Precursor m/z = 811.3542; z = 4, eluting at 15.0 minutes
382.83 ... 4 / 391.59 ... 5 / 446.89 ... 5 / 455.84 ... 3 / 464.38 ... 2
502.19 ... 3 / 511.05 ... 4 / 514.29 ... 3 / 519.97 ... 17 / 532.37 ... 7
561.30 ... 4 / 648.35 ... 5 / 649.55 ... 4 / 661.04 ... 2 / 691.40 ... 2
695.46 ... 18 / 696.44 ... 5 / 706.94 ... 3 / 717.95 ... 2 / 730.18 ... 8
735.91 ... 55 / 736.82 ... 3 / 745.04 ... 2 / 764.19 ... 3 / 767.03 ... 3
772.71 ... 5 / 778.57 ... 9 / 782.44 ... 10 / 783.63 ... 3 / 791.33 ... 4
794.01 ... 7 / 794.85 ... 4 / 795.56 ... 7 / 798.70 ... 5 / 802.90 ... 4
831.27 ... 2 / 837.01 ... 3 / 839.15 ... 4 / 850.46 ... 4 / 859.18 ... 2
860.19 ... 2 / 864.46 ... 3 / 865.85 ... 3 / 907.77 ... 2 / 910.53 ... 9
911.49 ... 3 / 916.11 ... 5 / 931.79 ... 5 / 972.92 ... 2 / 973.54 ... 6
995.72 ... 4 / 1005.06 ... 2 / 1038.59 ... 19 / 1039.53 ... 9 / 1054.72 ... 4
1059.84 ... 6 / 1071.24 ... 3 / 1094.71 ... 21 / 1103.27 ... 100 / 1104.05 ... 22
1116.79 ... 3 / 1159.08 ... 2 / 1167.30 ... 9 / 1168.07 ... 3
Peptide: not identified

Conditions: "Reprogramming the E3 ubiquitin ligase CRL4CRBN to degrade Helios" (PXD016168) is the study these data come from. Derived from Homo sapiens. Enzyme used for proteolysis: trypsin. Instrument = Orbitrap Fusion Lumos; fragmentation = CID. Fragment masses are of low resolution, good to about 0.5 m/z.